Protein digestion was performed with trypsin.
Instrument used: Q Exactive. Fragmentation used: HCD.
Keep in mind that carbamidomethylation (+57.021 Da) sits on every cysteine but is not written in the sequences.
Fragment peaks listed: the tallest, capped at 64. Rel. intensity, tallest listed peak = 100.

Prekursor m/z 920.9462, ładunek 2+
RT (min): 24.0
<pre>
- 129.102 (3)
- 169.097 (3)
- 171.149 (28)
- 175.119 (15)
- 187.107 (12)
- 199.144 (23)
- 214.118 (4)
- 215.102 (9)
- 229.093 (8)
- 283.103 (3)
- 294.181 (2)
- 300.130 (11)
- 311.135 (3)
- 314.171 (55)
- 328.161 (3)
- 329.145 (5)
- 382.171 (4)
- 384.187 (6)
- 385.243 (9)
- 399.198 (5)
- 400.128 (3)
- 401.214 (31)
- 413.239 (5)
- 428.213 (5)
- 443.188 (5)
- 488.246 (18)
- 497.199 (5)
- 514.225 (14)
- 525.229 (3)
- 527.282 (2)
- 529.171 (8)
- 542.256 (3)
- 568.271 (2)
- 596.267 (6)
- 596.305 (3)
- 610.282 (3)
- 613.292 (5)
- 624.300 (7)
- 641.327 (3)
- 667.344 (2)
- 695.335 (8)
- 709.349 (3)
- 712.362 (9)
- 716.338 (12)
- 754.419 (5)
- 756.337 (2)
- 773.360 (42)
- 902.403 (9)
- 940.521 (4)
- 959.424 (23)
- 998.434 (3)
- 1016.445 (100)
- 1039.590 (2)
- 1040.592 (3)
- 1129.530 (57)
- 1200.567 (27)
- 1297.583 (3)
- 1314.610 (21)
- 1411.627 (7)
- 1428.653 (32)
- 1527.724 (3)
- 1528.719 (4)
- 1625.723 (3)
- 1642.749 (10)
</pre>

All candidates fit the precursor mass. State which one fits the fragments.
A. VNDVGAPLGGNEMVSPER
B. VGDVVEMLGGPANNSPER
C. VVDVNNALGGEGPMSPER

Answer: C, VVDVNNALGGEGPMSPER. Matched b and y ions by option: 6 for A, 4 for B and 20 for C.

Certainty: near certain, 99%
Peak annotations: 171.149 is a2, 175.119 is y1, 187.107 is int. VD-CO, 199.144 is b2, 214.118 is int. VN, 215.102 is int. VD, 229.093 is int. NN, 300.130 is int. NNA, 314.171 is b3, 328.161 is int. VNN, 329.145 is int. DVN, 384.187 is y3-NH3, 385.243 is a4, 399.198 is int. VNNA, 401.214 is y3, 413.239 is b4, 428.213 is int. VDVN, 443.188 is int. DVNN, 488.246 is y4, 527.282 is b5, 624.300 is b6-NH3, 641.327 is b6, 695.335 is b7-NH3, 712.362 is b7, 716.338 is y6, 756.337 is y7-NH3, 773.360 is y7, 902.403 is y8, 959.424 is y9, 998.434 is y10-H2O, 1016.445 is y10, 1129.530 is y11, 1200.567 is y12, 1297.583 is y13-NH3, 1314.610 is y13, 1411.627 is y14-NH3, 1428.653 is y14, 1527.724 is y15, 1528.719 is y15+i, 1625.723 is y16-NH3, 1642.749 is y16